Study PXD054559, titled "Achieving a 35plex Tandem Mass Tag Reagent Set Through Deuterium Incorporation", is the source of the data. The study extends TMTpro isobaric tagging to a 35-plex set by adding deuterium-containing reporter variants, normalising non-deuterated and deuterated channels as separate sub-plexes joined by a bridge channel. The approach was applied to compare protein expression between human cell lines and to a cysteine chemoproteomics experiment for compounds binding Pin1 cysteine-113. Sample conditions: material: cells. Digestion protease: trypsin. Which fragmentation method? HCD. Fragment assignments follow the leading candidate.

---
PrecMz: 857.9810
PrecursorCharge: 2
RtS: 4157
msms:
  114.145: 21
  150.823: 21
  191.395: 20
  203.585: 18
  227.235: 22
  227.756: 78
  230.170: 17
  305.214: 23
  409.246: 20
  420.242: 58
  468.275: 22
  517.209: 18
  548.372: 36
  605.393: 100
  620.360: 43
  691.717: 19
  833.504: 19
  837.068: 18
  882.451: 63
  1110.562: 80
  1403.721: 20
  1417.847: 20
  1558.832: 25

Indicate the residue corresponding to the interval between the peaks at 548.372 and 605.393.
Subtraction gives 57.021, which matches the residue mass of glycine (G) (57.021).

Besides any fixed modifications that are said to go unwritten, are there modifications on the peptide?
Yes - a TMTpro tag on the N-terminus and a TMTpro tag on K10.

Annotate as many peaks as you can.
y2 +PK(+304.21) at 548.37, y3 +G at 605.39, y5 +LD at 833.50, b1 +(+304.21)-D at 420.24, b3 +SL at 620.36, b5 +FD at 882.45, b7 +LD at 1110.56, whole tag at 305.21

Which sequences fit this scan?
#1 (+304.21)-DSLFDLDGPK(+304.21) - 99%